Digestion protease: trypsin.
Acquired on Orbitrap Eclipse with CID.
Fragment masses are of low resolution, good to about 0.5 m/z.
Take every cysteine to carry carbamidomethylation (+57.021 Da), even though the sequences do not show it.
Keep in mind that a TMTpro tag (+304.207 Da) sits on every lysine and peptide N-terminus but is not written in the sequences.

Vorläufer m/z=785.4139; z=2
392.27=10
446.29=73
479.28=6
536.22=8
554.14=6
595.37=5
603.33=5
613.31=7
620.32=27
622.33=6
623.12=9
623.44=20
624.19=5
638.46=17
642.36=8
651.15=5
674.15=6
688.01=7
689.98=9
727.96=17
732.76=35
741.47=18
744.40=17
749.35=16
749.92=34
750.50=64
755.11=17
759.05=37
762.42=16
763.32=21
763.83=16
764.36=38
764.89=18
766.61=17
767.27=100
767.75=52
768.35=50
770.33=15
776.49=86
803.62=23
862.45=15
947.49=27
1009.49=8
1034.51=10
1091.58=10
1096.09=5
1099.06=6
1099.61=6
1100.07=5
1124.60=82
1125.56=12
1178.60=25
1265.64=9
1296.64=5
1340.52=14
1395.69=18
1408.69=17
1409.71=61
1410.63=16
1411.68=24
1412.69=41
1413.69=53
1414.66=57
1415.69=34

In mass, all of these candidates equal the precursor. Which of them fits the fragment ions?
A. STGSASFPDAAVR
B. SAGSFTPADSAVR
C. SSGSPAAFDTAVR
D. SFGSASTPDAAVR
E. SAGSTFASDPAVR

It is C, SSGSPAAFDTAVR.

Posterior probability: 0.99
Peak assignments: {"392.27": "b1", "446.29": "y4", "479.28": "b2", "536.22": "b3", "595.37": "a4", "623.44": "b4", "762.42": "y7-NH3", "776.49": "precursor-H2O²⁺", "862.45": "b7", "947.49": "y9", "1009.49": "b8", "1034.51": "y10", "1091.58": "y11", "1124.60": "b9", "1125.56": "b9 M+1", "1178.60": "y12", "1296.64": "b11", "1395.69": "b12"}